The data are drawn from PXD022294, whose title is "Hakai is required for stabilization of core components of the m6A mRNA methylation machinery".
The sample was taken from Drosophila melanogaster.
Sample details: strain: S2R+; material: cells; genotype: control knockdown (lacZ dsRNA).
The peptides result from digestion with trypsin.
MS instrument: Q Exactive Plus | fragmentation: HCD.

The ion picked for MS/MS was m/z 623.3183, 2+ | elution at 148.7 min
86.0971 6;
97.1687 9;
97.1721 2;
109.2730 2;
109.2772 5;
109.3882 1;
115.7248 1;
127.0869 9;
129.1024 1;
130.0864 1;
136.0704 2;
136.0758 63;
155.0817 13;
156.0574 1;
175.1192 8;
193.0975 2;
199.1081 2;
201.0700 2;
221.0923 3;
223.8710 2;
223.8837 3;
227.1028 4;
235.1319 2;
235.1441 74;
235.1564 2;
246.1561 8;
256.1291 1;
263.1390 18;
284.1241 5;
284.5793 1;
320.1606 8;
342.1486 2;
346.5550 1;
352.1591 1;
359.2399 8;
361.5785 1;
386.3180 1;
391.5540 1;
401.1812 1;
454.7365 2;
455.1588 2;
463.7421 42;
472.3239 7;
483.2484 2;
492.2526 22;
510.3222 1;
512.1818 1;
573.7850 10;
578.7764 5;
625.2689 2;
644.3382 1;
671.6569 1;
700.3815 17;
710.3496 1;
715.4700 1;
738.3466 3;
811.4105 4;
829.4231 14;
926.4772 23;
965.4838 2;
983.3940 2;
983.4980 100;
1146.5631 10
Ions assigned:
- 86.0971: imm(L/I)
- 127.0869: int(GP-CO)
- 136.0758: imm(Y)
- 155.0817: int(GP)
- 175.1192: y1
- 193.0975: int(YG-CO)
- 199.1081: int(PE-CO)
- 221.0923: int(YG)
- 227.1028: int(PE)
- 235.1441: a2
- 246.1561: y2
- 263.1390: b2
- 284.1241: int(GPE)
- 320.1606: b3
- 342.1486: int(C(nem)L)
- 359.2399: y3
- 454.7365: y7-H2O++
- 455.1588: int(PEC(nem))
- 463.7421: y7++
- 472.3239: y4
- 483.2484: y8-H2O++
- 492.2526: y8++
- 512.1818: int(GPEC(nem))
- 573.7850: y9++
- 700.3815: y5
- 811.4105: y6-H2O
- 829.4231: y6
- 926.4772: y7
- 965.4838: y8-H2O
- 983.4980: y8
- 1146.5631: y9
Plausible peptides:
- VYGPEC(nem)LIAR [0.99]
PTMs: N-ethylmaleimide on C6
Mass error: -0.2 ppm
Cleavages seen: 9 of 9
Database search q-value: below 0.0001
Protein: Adipocyte plasma membrane-associated protein Hemomucin (Hmu, Q9VB46)
Location: 67-76
Precursor neutral mass: 1244.622 Da
Residues the ladder does not order: none